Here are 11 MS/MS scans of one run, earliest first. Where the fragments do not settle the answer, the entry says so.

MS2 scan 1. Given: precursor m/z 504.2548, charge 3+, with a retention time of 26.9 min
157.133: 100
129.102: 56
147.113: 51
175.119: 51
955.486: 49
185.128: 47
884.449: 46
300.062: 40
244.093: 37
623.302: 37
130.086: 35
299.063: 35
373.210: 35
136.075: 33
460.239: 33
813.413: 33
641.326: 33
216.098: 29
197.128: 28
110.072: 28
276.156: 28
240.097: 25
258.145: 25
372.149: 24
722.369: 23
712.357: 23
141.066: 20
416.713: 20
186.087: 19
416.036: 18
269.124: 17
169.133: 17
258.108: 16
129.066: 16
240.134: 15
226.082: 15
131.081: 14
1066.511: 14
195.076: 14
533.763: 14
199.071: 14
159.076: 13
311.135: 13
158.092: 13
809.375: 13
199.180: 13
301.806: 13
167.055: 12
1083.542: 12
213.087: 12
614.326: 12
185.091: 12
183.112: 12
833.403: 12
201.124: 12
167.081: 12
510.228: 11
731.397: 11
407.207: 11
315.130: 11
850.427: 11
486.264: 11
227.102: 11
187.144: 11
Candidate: LANEQAATAHEVEK (very strong)
PTMs: none
Assignments:
157.133: 100 = a(2)
129.102: 56 = y(1)-H2O
147.113: 51 = y(1)
175.119: 51 = ?
955.486: 49 = y(9)
185.128: 47 = b(2)
884.449: 46 = y(8)
300.062: 40 = ?
244.093: 37 = ?
623.302: 37 = ?
130.086: 35 = y(1)-NH3
299.063: 35 = ?
373.210: 35 = ?
136.075: 33 = ?
460.239: 33 = ?
813.413: 33 = y(7)
641.326: 33 = y(5)
216.098: 29 = ?
197.128: 28 = ?
110.072: 28 = immonium H
276.156: 28 = y(2)
240.097: 25 = ?
258.145: 25 = y(2)-H2O
372.149: 24 = NEQ internal
722.369: 23 = ?
712.357: 23 = y(6)
141.066: 20 = ?
416.713: 20 = ?
186.087: 19 = ?
416.036: 18 = ?
269.124: 17 = ?
169.133: 17 = ?
258.108: 16 = ?
129.066: 16 = ?
240.134: 15 = ?
226.082: 15 = ?
131.081: 14 = ?
1066.511: 14 = y(10)-NH3
195.076: 14 = ?
533.763: 14 = y(10)-NH3^2+
199.071: 14 = ?
159.076: 13 = ?
311.135: 13 = ?
158.092: 13 = ?
809.375: 13 = ?
199.180: 13 = ?
301.806: 13 = ?
167.055: 12 = ?
1083.542: 12 = y(10)
213.087: 12 = ?
614.326: 12 = ?
185.091: 12 = ?
183.112: 12 = ?
833.403: 12 = ?
201.124: 12 = ?
167.081: 12 = ?
510.228: 11 = ?
731.397: 11 = ?
407.207: 11 = y(7)^2+
315.130: 11 = ANE internal
850.427: 11 = ?
486.264: 11 = ?
227.102: 11 = ?
187.144: 11 = ?

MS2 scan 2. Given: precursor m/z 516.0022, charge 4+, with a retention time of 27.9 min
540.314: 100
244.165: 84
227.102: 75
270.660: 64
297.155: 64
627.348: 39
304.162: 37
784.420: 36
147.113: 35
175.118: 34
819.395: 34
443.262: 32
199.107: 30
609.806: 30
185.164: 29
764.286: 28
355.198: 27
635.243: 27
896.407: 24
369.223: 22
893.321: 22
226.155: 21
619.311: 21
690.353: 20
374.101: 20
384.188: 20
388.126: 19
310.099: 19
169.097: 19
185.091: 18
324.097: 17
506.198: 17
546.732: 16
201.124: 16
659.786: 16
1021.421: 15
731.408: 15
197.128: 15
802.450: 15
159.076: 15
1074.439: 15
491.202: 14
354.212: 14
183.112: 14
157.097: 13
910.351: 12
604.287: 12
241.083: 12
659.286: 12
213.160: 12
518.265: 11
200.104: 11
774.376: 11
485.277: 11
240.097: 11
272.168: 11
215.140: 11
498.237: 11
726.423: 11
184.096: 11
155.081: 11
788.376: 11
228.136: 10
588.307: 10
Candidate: QEQHEEEKAPEVSPAQPK (strong)
PTMs: none
Assignments:
540.314: 100 = y(5)
244.165: 84 = y(2)
227.102: 75 = ?
270.660: 64 = y(5)^2+
297.155: 64 = PAQ internal
627.348: 39 = y(6)
304.162: 37 = ?
784.420: 36 = ?
147.113: 35 = y(1)
175.118: 34 = ?
819.395: 34 = ?
443.262: 32 = y(4)
199.107: 30 = ?
609.806: 30 = ?
185.164: 29 = ?
764.286: 28 = b(6)-NH3
355.198: 27 = y(3)-NH3
635.243: 27 = b(5)-NH3
896.407: 24 = ?
369.223: 22 = ?
893.321: 22 = b(7)-NH3
226.155: 21 = y(2)-H2O
619.311: 21 = ?
690.353: 20 = ?
374.101: 20 = ?
384.188: 20 = SPAQ internal
388.126: 19 = ?
310.099: 19 = ?
169.097: 19 = ?
185.091: 18 = ?
324.097: 17 = ?
506.198: 17 = b(4)-NH3
546.732: 16 = b(9)-NH3^2+
201.124: 16 = ?
659.786: 16 = b(11)-NH3^2+
1021.421: 15 = b(8)-NH3
731.408: 15 = ?
197.128: 15 = ?
802.450: 15 = ?
159.076: 15 = ?
1074.439: 15 = ?
491.202: 14 = ?
354.212: 14 = y(3)-H2O
183.112: 14 = ?
157.097: 13 = ?
910.351: 12 = b(7)
604.287: 12 = ?
241.083: 12 = b(2)-NH3
659.286: 12 = b(11)-H2O^2+
213.160: 12 = ?
518.265: 11 = ?
200.104: 11 = ?
774.376: 11 = ?
485.277: 11 = ?
240.097: 11 = b(2)-H2O
272.168: 11 = ?
215.140: 11 = ?
498.237: 11 = ?
726.423: 11 = y(7)
184.096: 11 = ?
155.081: 11 = ?
788.376: 11 = ?
228.136: 10 = ?
588.307: 10 = ?

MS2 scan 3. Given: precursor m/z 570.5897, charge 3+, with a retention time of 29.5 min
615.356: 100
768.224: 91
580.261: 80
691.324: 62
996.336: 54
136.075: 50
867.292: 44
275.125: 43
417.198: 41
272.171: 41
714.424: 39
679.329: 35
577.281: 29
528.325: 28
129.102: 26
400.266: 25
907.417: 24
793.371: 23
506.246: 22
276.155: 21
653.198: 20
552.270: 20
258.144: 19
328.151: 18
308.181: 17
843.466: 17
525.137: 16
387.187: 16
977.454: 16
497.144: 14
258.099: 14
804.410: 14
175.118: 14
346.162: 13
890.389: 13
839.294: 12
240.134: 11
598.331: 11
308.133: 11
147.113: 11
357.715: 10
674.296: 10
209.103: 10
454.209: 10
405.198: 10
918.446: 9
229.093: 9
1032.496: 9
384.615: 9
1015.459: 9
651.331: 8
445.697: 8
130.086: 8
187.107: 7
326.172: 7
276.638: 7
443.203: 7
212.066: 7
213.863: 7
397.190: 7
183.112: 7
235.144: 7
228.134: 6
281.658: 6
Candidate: C[+57.0215]EDHQ[-17.0265]DVEVSQKPR (weak)
Assignments:
615.356: 100 = y(5)
768.224: 91 = b(6)
580.261: 80 = ?
691.324: 62 = ?
996.336: 54 = b(8)
136.075: 50 = ?
867.292: 44 = b(7)
275.125: 43 = ?
417.198: 41 = ?
272.171: 41 = y(2)
714.424: 39 = y(6)
679.329: 35 = ?
577.281: 29 = ?
528.325: 28 = y(4)
129.102: 26 = ?
400.266: 25 = y(3)
907.417: 24 = ?
793.371: 23 = ?
506.246: 22 = ?
276.155: 21 = ?
653.198: 20 = b(5)
552.270: 20 = ?
258.144: 19 = ?
328.151: 18 = ?
308.181: 17 = y(5)^2+
843.466: 17 = y(7)
525.137: 16 = ?
387.187: 16 = ?
977.454: 16 = ?
497.144: 14 = ?
258.099: 14 = ?
804.410: 14 = ?
175.118: 14 = y(1)
346.162: 13 = ?
890.389: 13 = ?
839.294: 12 = a(7)
240.134: 11 = ?
598.331: 11 = y(5)-NH3
308.133: 11 = ?
147.113: 11 = ?
357.715: 10 = y(6)^2+
674.296: 10 = ?
209.103: 10 = ?
454.209: 10 = ?
405.198: 10 = ?
918.446: 9 = ?
229.093: 9 = ?
1032.496: 9 = ?
384.615: 9 = b(6)^2+
1015.459: 9 = ?
651.331: 8 = ?
445.697: 8 = ?
130.086: 8 = ?
187.107: 7 = ?
326.172: 7 = ?
276.638: 7 = ?
443.203: 7 = ?
212.066: 7 = ?
213.863: 7 = ?
397.190: 7 = ?
183.112: 7 = ?
235.144: 7 = ?
228.134: 6 = ?
281.658: 6 = ?

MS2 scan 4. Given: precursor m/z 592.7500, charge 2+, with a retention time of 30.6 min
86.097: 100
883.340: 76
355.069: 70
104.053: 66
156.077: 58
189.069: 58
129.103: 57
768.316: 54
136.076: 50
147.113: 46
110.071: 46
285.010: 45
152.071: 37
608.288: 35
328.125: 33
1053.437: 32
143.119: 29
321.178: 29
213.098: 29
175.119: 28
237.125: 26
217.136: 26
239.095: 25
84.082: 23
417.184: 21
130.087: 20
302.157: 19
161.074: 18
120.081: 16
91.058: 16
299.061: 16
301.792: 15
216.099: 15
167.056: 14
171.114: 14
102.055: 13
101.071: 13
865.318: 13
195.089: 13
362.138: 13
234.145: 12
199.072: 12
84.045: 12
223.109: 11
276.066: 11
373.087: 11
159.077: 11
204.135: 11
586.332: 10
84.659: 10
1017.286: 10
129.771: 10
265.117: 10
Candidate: MGLDC[+57.0215]GTESSK (very strong)
PTMs: carbamidomethylation on C5
Assignments:
86.097: 100 = immonium L/I
883.340: 76 = y(8)
355.069: 70 = ?
104.053: 66 = immonium M
156.077: 58 = ?
189.069: 58 = b(2)
129.103: 57 = y(1)-H2O
768.316: 54 = y(7)
136.076: 50 = ?
147.113: 46 = y(1)
110.071: 46 = ?
285.010: 45 = ?
152.071: 37 = ?
608.288: 35 = y(6)
328.125: 33 = ?
1053.437: 32 = y(10)
143.119: 29 = GL-CO internal
321.178: 29 = y(3)
213.098: 29 = ?
175.119: 28 = ?
237.125: 26 = ?
217.136: 26 = ?
239.095: 25 = ?
84.082: 23 = immonium K-NH3
417.184: 21 = b(4)
130.087: 20 = y(1)-NH3
302.157: 19 = b(3)
161.074: 18 = a(2)
120.081: 16 = ?
91.058: 16 = ?
299.061: 16 = ?
301.792: 15 = ?
216.099: 15 = ?
167.056: 14 = ?
171.114: 14 = GL internal
102.055: 13 = immonium E
101.071: 13 = ?
865.318: 13 = y(8)-H2O
195.089: 13 = ?
362.138: 13 = ?
234.145: 12 = y(2)
199.072: 12 = ?
84.045: 12 = immonium E-H2O
223.109: 11 = ?
276.066: 11 = DC[+57.0215] internal
373.087: 11 = ?
159.077: 11 = GT internal
204.135: 11 = ?
586.332: 10 = ?
84.659: 10 = ?
1017.286: 10 = ?
129.771: 10 = ?
265.117: 10 = ?

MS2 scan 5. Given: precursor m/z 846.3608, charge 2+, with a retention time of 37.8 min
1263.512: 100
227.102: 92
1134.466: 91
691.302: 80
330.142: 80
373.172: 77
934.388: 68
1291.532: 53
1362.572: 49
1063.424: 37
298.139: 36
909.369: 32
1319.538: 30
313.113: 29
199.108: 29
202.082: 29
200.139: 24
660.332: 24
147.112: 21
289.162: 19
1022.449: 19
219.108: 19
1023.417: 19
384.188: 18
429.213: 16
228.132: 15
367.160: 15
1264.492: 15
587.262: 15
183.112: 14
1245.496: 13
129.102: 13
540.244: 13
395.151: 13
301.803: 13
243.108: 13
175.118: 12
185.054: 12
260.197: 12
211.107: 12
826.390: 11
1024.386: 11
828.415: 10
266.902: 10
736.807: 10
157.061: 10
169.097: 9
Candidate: SNQVEAEGADAGPAPEAG, carrying a sodium ion in place of a proton (+21.982 Da) at an undetermined site (weak)
Assignments:
1263.512: 100 = y(14)
227.102: 92 = PE internal
1134.466: 91 = y(13)
691.302: 80 = ?
330.142: 80 = b(3)
373.172: 77 = y(4)
934.388: 68 = y(11)
1291.532: 53 = ?
1362.572: 49 = y(15)
1063.424: 37 = y(12)
298.139: 36 = APE internal
909.369: 32 = ?
1319.538: 30 = b(14)
313.113: 29 = b(3)-NH3
199.108: 29 = PE-CO internal
202.082: 29 = b(2)
200.139: 24 = QV-CO internal
660.332: 24 = ?
147.112: 21 = ?
289.162: 19 = ?
1022.449: 19 = ?
219.108: 19 = ?
1023.417: 19 = b(10)
384.188: 18 = ?
429.213: 16 = b(4)
228.132: 15 = QV internal
367.160: 15 = ?
1264.492: 15 = ?
587.262: 15 = ?
183.112: 14 = ?
1245.496: 13 = y(14)-H2O
129.102: 13 = ?
540.244: 13 = b(5)-H2O
395.151: 13 = ?
301.803: 13 = ?
243.108: 13 = NQ internal
175.118: 12 = ?
185.054: 12 = b(2)-NH3
260.197: 12 = ?
211.107: 12 = ?
826.390: 11 = ?
1024.386: 11 = ?
828.415: 10 = ?
266.902: 10 = ?
736.807: 10 = ?
157.061: 10 = ?
169.097: 9 = PA internal

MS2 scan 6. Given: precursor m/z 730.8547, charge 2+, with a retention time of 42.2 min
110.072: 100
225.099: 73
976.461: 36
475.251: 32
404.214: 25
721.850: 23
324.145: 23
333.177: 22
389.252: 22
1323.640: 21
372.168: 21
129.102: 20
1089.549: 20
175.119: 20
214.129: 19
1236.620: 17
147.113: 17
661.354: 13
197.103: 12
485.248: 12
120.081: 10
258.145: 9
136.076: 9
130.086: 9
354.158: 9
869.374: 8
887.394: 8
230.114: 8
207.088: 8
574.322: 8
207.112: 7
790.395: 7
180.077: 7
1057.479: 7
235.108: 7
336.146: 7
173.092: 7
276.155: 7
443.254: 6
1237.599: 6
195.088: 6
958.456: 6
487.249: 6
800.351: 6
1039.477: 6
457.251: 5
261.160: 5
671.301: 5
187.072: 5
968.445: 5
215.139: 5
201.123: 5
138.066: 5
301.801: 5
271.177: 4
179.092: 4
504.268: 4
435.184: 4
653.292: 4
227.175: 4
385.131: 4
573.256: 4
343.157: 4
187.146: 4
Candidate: HSFIGEESVAAGEK (very strong)
PTMs: none
Assignments:
110.072: 100 = immonium H
225.099: 73 = b(2)
976.461: 36 = y(10)
475.251: 32 = y(5)
404.214: 25 = y(4)
721.850: 23 = precursor-H2O^2+
324.145: 23 = ?
333.177: 22 = y(3)
389.252: 22 = ?
1323.640: 21 = y(13)
372.168: 21 = b(3)
129.102: 20 = y(1)-H2O
1089.549: 20 = y(11)
175.119: 20 = ?
214.129: 19 = ?
1236.620: 17 = y(12)
147.113: 17 = y(1)
661.354: 13 = y(7)
197.103: 12 = a(2)
485.248: 12 = b(4)
120.081: 10 = immonium F
258.145: 9 = y(2)-H2O
136.076: 9 = ?
130.086: 9 = y(1)-NH3
354.158: 9 = b(3)-H2O
869.374: 8 = b(8)-H2O
887.394: 8 = b(8)
230.114: 8 = ?
207.088: 8 = b(2)-H2O
574.322: 8 = y(6)
207.112: 7 = SF-CO internal
790.395: 7 = y(8)
180.077: 7 = ?
1057.479: 7 = b(10)
235.108: 7 = SF internal
336.146: 7 = ?
173.092: 7 = ?
276.155: 7 = y(2)
443.254: 6 = ?
1237.599: 6 = ?
195.088: 6 = ?
958.456: 6 = y(10)-H2O
487.249: 6 = ?
800.351: 6 = b(7)
1039.477: 6 = b(10)-H2O
457.251: 5 = ?
261.160: 5 = FI internal
671.301: 5 = ?
187.072: 5 = GE internal
968.445: 5 = b(9)-H2O
215.139: 5 = ?
201.123: 5 = ?
138.066: 5 = ?
301.801: 5 = ?
271.177: 4 = ?
179.092: 4 = ?
504.268: 4 = ?
435.184: 4 = ?
653.292: 4 = b(6)-H2O
227.175: 4 = ?
385.131: 4 = ?
573.256: 4 = ?
343.157: 4 = ?
187.146: 4 = ?

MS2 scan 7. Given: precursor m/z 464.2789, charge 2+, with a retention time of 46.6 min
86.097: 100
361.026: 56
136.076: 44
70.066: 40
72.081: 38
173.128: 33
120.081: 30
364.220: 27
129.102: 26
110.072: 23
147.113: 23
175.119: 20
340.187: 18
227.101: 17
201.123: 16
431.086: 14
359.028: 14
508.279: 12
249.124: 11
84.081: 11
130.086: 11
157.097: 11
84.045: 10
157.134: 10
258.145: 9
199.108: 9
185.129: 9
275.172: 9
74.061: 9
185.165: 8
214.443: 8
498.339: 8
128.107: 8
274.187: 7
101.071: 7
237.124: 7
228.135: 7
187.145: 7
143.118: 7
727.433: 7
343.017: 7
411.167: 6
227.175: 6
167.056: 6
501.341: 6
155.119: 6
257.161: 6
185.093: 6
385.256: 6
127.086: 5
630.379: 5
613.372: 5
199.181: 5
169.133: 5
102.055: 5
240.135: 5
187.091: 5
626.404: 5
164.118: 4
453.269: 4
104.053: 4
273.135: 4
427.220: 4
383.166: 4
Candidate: LSPELIQK (very strong)
PTMs: none
Assignments:
86.097: 100 = immonium L/I
361.026: 56 = ?
136.076: 44 = ?
70.066: 40 = immonium P
72.081: 38 = ?
173.128: 33 = a(2)
120.081: 30 = ?
364.220: 27 = y(6)^2+
129.102: 26 = y(1)-H2O
110.072: 23 = ?
147.113: 23 = y(1)
175.119: 20 = ?
340.187: 18 = PEL internal
227.101: 17 = ?
201.123: 16 = b(2)
431.086: 14 = ?
359.028: 14 = ?
508.279: 12 = ?
249.124: 11 = ?
84.081: 11 = immonium K-NH3
130.086: 11 = y(1)-NH3
157.097: 11 = ?
84.045: 10 = immonium E-H2O
157.134: 10 = ?
258.145: 9 = y(2)-NH3
199.108: 9 = ?
185.129: 9 = ?
275.172: 9 = y(2)
74.061: 9 = ?
185.165: 8 = ?
214.443: 8 = ?
498.339: 8 = ?
128.107: 8 = ?
274.187: 7 = ?
101.071: 7 = immonium Q
237.124: 7 = ?
228.135: 7 = ?
187.145: 7 = ?
143.118: 7 = ?
727.433: 7 = y(6)
343.017: 7 = ?
411.167: 6 = ?
227.175: 6 = ?
167.056: 6 = ?
501.341: 6 = y(4)
155.119: 6 = ?
257.161: 6 = y(2)-H2O
185.093: 6 = ?
385.256: 6 = ?
127.086: 5 = ?
630.379: 5 = y(5)
613.372: 5 = ?
199.181: 5 = ?
169.133: 5 = ?
102.055: 5 = immonium E
240.135: 5 = ?
187.091: 5 = ?
626.404: 5 = ?
164.118: 4 = ?
453.269: 4 = PELI internal
104.053: 4 = ?
273.135: 4 = ?
427.220: 4 = b(4)
383.166: 4 = ?

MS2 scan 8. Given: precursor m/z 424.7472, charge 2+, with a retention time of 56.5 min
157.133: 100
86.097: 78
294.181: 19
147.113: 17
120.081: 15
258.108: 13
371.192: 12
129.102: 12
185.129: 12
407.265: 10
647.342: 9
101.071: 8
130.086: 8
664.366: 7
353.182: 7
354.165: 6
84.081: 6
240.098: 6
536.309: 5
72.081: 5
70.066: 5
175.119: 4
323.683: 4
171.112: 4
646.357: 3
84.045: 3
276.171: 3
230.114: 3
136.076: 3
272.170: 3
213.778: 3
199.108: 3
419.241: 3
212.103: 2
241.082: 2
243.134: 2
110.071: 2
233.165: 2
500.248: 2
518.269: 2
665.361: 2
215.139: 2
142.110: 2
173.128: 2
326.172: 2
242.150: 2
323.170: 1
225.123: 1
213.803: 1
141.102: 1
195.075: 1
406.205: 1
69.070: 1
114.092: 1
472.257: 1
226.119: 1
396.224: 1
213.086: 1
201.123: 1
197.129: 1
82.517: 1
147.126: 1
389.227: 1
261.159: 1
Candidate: unidentified

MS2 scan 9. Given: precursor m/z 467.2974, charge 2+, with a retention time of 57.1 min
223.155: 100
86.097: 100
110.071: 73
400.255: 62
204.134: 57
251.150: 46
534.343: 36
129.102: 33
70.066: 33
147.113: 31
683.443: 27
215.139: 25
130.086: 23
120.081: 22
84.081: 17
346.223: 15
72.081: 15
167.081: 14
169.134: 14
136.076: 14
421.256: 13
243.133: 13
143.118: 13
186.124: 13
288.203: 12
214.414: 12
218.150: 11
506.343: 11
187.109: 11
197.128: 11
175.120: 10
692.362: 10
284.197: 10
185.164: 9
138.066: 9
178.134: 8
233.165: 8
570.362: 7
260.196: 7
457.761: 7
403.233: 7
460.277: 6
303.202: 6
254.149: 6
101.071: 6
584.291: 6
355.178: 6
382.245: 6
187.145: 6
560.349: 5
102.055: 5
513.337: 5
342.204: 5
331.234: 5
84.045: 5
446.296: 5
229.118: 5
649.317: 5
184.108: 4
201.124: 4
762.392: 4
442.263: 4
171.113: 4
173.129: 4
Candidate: HILGLPVGK (very strong)
PTMs: none
Assignments:
223.155: 100 = a(2)
86.097: 100 = immonium L/I
110.071: 73 = immonium H
400.255: 62 = y(4)
204.134: 57 = y(2)
251.150: 46 = b(2)
534.343: 36 = b(5)
129.102: 33 = y(1)-H2O
70.066: 33 = immonium P
147.113: 31 = y(1)
683.443: 27 = y(7)
215.139: 25 = ?
130.086: 23 = y(1)-NH3
120.081: 22 = ?
84.081: 17 = immonium K-NH3
346.223: 15 = b(3)-H2O
72.081: 15 = immonium V
167.081: 14 = ?
169.134: 14 = PV-CO internal
136.076: 14 = ?
421.256: 13 = b(4)
243.133: 13 = ?
143.118: 13 = LG-CO internal
186.124: 13 = y(2)-H2O
288.203: 12 = ?
214.414: 12 = ?
218.150: 11 = ?
506.343: 11 = a(5)
187.109: 11 = y(2)-NH3
197.128: 11 = PV internal
175.120: 10 = ?
692.362: 10 = ?
284.197: 10 = ILG internal
185.164: 9 = ?
138.066: 9 = ?
178.134: 8 = ?
233.165: 8 = ?
570.362: 7 = y(6)
260.196: 7 = ?
457.761: 7 = ?
403.233: 7 = ?
460.277: 6 = ?
303.202: 6 = y(3)
254.149: 6 = PVG internal
101.071: 6 = ?
584.291: 6 = ?
355.178: 6 = ?
382.245: 6 = y(4)-H2O
187.145: 6 = ?
560.349: 5 = ?
102.055: 5 = ?
513.337: 5 = y(5)
342.204: 5 = ?
331.234: 5 = ?
84.045: 5 = ?
446.296: 5 = ?
229.118: 5 = ?
649.317: 5 = ?
184.108: 4 = ?
201.124: 4 = ?
762.392: 4 = ?
442.263: 4 = ?
171.113: 4 = LG internal
173.129: 4 = ?

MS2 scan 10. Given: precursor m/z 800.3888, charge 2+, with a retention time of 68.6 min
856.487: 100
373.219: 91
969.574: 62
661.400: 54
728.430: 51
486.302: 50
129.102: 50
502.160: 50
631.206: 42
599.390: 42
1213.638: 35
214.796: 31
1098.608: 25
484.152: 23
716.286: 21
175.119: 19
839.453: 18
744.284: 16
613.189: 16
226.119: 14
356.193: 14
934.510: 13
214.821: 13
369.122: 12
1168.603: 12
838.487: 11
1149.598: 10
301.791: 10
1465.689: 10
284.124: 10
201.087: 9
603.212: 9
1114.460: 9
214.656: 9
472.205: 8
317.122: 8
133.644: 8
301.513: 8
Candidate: C[+39.9949]DKDEIQEILPTR (moderate)
Assignments:
856.487: 100 = y(7)
373.219: 91 = y(3)
969.574: 62 = y(8)
661.400: 54 = ?
728.430: 51 = y(6)
486.302: 50 = y(4)
129.102: 50 = ?
502.160: 50 = b(4)
631.206: 42 = b(5)
599.390: 42 = y(5)
1213.638: 35 = y(10)
214.796: 31 = ?
1098.608: 25 = y(9)
484.152: 23 = b(4)-H2O
716.286: 21 = a(6)
175.119: 19 = y(1)
839.453: 18 = y(7)-NH3
744.284: 16 = b(6)
613.189: 16 = b(5)-H2O
226.119: 14 = ?
356.193: 14 = y(3)-NH3
934.510: 13 = ?
214.821: 13 = ?
369.122: 12 = b(3)-H2O
1168.603: 12 = ?
838.487: 11 = y(7)-H2O
1149.598: 10 = ?
301.791: 10 = ?
1465.689: 10 = ?
284.124: 10 = ?
201.087: 9 = ?
603.212: 9 = a(5)
1114.460: 9 = b(9)
214.656: 9 = ?
472.205: 8 = ?
317.122: 8 = ?
133.644: 8 = ?
301.513: 8 = ?

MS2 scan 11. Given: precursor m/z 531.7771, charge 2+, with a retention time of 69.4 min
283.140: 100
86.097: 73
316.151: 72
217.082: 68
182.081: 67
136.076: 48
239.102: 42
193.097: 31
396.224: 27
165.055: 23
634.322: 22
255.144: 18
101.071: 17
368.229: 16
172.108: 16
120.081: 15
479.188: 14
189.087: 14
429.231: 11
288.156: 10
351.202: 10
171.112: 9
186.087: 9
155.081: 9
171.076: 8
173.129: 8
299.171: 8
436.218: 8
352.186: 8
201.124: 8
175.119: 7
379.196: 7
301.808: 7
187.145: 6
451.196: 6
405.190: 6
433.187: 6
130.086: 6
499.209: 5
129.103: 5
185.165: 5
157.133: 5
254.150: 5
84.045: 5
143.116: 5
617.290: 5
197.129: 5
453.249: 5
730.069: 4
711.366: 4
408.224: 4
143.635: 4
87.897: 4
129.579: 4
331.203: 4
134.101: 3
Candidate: TDVLPGQLGY (very strong)
PTMs: none
Assignments:
283.140: 100 = PGQ internal
86.097: 73 = immonium L/I
316.151: 72 = b(3)
217.082: 68 = b(2)
182.081: 67 = y(1)
136.076: 48 = immonium Y
239.102: 42 = y(2)
193.097: 31 = ?
396.224: 27 = LPGQ internal
165.055: 23 = ?
634.322: 22 = y(6)
255.144: 18 = ?
101.071: 17 = immonium Q
368.229: 16 = ?
172.108: 16 = ?
120.081: 15 = ?
479.188: 14 = ?
189.087: 14 = a(2)
429.231: 11 = b(4)
288.156: 10 = a(3)
351.202: 10 = ?
171.112: 9 = LG internal
186.087: 9 = GQ internal
155.081: 9 = PG internal
171.076: 8 = ?
173.129: 8 = ?
299.171: 8 = GQL internal
436.218: 8 = ?
352.186: 8 = y(3)
201.124: 8 = ?
175.119: 7 = ?
379.196: 7 = ?
301.808: 7 = ?
187.145: 6 = ?
451.196: 6 = ?
405.190: 6 = ?
433.187: 6 = ?
130.086: 6 = ?
499.209: 5 = ?
129.103: 5 = ?
185.165: 5 = ?
157.133: 5 = ?
254.150: 5 = ?
84.045: 5 = immonium Q-NH3
143.116: 5 = LG-CO internal
617.290: 5 = y(6)-NH3
197.129: 5 = ?
453.249: 5 = PGQLG internal
730.069: 4 = ?
711.366: 4 = b(7)
408.224: 4 = ?
143.635: 4 = ?
87.897: 4 = ?
129.579: 4 = ?
331.203: 4 = ?
134.101: 3 = ?

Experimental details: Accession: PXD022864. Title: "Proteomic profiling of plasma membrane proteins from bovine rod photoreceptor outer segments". Species in the dataset: Bos taurus and Mus musculus. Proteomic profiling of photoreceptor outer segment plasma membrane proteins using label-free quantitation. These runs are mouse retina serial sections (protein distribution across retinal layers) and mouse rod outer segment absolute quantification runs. Experimental condition: material: retina serial section; section number: 4. The proteins had been digested by trypsin. These are HCD spectra acquired on Q Exactive HF.